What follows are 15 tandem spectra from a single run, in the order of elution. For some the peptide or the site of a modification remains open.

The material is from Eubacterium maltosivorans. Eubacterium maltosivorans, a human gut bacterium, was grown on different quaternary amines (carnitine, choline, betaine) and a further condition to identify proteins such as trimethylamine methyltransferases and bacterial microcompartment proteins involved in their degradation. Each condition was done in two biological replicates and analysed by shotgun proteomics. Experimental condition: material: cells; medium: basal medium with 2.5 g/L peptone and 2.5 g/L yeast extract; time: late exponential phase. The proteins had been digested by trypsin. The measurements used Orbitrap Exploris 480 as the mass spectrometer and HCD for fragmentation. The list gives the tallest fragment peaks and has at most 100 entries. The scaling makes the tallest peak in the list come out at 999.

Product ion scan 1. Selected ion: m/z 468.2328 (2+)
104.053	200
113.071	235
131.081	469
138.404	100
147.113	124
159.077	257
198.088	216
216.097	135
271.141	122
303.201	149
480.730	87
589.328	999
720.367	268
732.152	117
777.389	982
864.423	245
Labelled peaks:
mz,ion
589.328,y6
777.389,y8
131.081,a2
720.367,y7
159.077,b2
864.423,y9
198.088,b3-18
104.053,immonium M
303.201,y3
216.097,b3
147.113,y1
Best hit: ASGMGTQGVK
Confidence in the match: almost certain

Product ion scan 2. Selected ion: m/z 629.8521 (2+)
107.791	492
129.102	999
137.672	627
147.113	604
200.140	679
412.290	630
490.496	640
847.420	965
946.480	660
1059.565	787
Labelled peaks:
mz,ion
129.102,y1-18
847.420,y8
1059.565,y10
200.140,b2
946.480,y9
412.290,b4
147.113,y1
Best hit: KALVATDGDIQK
Confidence in the match: highly likely

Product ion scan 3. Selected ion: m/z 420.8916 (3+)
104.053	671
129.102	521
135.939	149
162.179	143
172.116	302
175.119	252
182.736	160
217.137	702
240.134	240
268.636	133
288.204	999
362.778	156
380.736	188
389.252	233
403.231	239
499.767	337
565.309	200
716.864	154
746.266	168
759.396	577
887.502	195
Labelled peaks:
mz,ion
288.204,y2
217.137,a2
104.053,immonium M
759.396,y6
499.767,y8-18^2
175.119,y1
403.231,y3
565.309,y9^2
887.502,y7
Best hit: MIEKENLDIR
Confidence in the match: almost certain

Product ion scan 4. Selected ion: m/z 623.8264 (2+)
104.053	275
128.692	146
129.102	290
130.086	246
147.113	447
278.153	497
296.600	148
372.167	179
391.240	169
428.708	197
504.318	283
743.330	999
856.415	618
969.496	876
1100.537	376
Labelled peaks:
mz,ion
743.330,b7
969.496,b9
856.415,b8
278.153,y2
147.113,y1
1100.537,b10
129.102,y1-18
504.318,y4
104.053,immonium M
130.086,y1-17
428.708,b8^2
372.167,b7^2
391.240,y3
Best hit: VRDGEADILMK
Confidence in the match: highly likely

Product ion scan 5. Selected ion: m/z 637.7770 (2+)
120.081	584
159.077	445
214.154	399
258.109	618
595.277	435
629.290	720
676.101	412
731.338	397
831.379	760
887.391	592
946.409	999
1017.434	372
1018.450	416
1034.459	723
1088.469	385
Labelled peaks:
mz,ion
946.409,y7
831.379,y6
258.109,b3
120.081,immonium F
159.077,a2
1088.469,y9
1017.434,y8
Best hit: ADAADTMYFNR
Confidence in the match: highly likely

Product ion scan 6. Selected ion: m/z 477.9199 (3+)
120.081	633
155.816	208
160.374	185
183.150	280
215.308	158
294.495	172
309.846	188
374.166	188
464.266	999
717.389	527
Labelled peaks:
mz,ion
464.266,y8^2
120.081,immonium F
717.389,y6
Best hit: EEFVPIEEGKVR
Confidence in the match: about even

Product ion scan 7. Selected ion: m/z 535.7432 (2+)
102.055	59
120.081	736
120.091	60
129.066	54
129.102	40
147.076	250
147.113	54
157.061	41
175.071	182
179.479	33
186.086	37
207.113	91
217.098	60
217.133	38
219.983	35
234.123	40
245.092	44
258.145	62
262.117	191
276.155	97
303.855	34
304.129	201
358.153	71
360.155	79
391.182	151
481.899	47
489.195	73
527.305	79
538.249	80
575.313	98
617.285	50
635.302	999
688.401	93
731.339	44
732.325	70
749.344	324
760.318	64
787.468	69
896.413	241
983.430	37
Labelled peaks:
mz,ion
635.302,y5
120.081,immonium F
749.344,y6
147.076,a2
896.413,y7
304.129,b3-18
262.117,internal FN
175.071,b2
391.182,y3
276.155,y2
538.249,y4
360.155,internal PFD
489.195,internal PFDE
732.325,y6-17
258.145,y2-18
102.055,immonium E
147.113,y1
731.339,y6-18
157.061,b2-18
234.123,internal FN-28
129.102,y1-18
Best hit: SSFNPFDEK
Confidence in the match: almost certain

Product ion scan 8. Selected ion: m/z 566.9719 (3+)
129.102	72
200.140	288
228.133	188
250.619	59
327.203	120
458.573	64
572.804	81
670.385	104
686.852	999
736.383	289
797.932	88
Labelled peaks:
mz,ion
686.852,y12^2
736.383,y13^2
200.140,a2
228.133,b2
327.203,b3
572.804,y10^2
Best hit: NLVPMVIEQTGRGER
Confidence in the match: about even

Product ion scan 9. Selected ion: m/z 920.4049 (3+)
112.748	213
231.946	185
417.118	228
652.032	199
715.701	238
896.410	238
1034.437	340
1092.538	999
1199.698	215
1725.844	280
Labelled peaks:
mz,ion
1092.538,y9
1034.437,b8
896.410,y7
Best hit: LYDYIHDNPQCM[Oxidation]SAPVDYTNDIR
Confidence in the match: about even

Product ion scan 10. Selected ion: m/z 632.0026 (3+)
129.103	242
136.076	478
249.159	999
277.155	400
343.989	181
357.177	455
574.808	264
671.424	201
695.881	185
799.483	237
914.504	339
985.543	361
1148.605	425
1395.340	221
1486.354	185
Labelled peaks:
mz,ion
249.159,a2
136.076,immonium Y
357.177,internal IDQ
1148.605,y10
277.155,b2
985.543,y9
914.504,y8
574.808,y10^2
799.483,y7
671.424,y6
Best hit: LYIDQIYADQGPTLKR
Confidence in the match: highly likely

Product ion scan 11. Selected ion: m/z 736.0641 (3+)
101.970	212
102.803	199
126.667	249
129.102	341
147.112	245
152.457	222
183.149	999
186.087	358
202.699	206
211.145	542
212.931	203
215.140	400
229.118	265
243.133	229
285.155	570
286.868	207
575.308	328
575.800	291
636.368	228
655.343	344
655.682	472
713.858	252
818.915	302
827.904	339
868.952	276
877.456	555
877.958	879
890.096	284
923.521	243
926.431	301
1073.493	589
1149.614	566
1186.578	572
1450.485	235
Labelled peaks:
mz,ion
877.958,y15^2 M+1
1149.614,y10
877.456,y15^2
215.140,a2
129.102,y1-18
827.904,y14^2
575.308,y10^2
818.915,y14-18^2
868.952,y15-17^2
713.858,y12^2
147.112,y1
923.521,y8
243.133,b2
Best hit: LEPIVEVYNPEGEKVTYVK
Confidence in the match: highly likely

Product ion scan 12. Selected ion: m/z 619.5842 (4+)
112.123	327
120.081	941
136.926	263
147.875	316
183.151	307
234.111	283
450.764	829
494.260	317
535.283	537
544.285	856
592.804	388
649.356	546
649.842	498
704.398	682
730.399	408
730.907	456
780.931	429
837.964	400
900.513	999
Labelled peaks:
mz,ion
900.513,y9
120.081,immonium F
544.285,b10^2
450.764,y9^2
704.398,y7
649.356,b12^2
535.283,b10-18^2
592.804,b11^2
Best hit: IHTNHGVINTPIFMPVGTQATVK
Confidence in the match: about even

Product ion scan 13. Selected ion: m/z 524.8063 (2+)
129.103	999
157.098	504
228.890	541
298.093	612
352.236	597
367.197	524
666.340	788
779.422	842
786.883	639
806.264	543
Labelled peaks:
mz,ion
129.103,a2
779.422,y7
666.340,y6
367.197,y3
157.098,b2
Best hit: GVLLDIAGYK
Confidence in the match: highly likely

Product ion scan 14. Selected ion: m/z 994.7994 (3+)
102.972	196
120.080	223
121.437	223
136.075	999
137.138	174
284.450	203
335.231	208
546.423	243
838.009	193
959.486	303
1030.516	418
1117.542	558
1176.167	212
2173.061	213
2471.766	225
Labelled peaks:
mz,ion
136.075,immonium Y
1117.542,y10
1030.516,y9
959.486,y8
120.080,immonium F
Best hit: EGYNPYREPAPDFSELSAEDQDALIR
Confidence in the match: about even

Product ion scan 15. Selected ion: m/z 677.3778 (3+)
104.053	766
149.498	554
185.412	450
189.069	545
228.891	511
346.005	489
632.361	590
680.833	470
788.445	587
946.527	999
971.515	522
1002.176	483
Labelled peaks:
mz,ion
946.527,y10
104.053,immonium M
632.361,y6
788.445,y8
189.069,b2
971.515,b9
Best hit: MGDVIIKDVLGTGVDVVATK
Confidence in the match: highly likely